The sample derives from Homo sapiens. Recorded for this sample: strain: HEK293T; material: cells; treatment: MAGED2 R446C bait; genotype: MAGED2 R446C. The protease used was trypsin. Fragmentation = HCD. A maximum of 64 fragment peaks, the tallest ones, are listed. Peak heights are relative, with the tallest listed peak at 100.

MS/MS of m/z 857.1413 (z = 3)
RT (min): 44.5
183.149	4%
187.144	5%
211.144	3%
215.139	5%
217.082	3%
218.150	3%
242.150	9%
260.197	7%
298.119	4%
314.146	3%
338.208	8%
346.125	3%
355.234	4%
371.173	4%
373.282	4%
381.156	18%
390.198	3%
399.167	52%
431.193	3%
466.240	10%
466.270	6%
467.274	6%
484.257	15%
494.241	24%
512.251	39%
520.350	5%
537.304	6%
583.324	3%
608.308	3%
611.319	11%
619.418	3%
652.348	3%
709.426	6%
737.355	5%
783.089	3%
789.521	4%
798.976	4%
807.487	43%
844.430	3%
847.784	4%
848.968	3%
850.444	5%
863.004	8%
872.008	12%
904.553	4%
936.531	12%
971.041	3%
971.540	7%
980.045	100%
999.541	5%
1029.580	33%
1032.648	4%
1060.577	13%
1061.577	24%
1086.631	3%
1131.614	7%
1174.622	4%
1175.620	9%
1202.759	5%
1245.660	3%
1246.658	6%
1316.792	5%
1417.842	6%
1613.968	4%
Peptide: [Gln->pyro-Glu]-QWTLVSEEPVTNGLKDGIVFLLK
How sure: confident
Other candidates: nothing close
Matched intensity: 73%
Cleavages seen: 17 of 22
Protein: Vang-like protein 2 (VANGL2, Q9ULK5)
Location: 459-481
Precursor neutral mass: 2568.402 Da
Residues the ladder does not order: Q1-W2, P9-V10, G13-L14, G17-I18, L22-K23
Identified fragments:
m/z 187.144: y3^2
m/z 215.139: int. TL
m/z 217.082: int. SE
m/z 260.197: y2
m/z 298.119: b2
m/z 346.125: int. SEE
m/z 371.173: a3
m/z 373.282: y3
m/z 381.156: b3-H2O
m/z 399.167: b3
m/z 484.257: a4
m/z 494.241: b4-H2O
m/z 512.251: b4
m/z 520.350: y4
m/z 583.324: a5
m/z 611.319: b5
m/z 619.418: y5
m/z 709.426: y13^2
m/z 789.521: y7
m/z 798.976: y15-NH3^2
m/z 807.487: y15^2
m/z 863.004: y16-H2O^2
m/z 872.008: y16^2
m/z 904.553: y8
m/z 936.531: y17^2
m/z 971.041: y18-H2O^2
m/z 971.540: y18-NH3^2
m/z 980.045: y18^2
m/z 1029.580: y19^2
m/z 1032.648: y9
m/z 1202.759: y11
m/z 1316.792: y12
m/z 1417.842: y13
m/z 1613.968: y15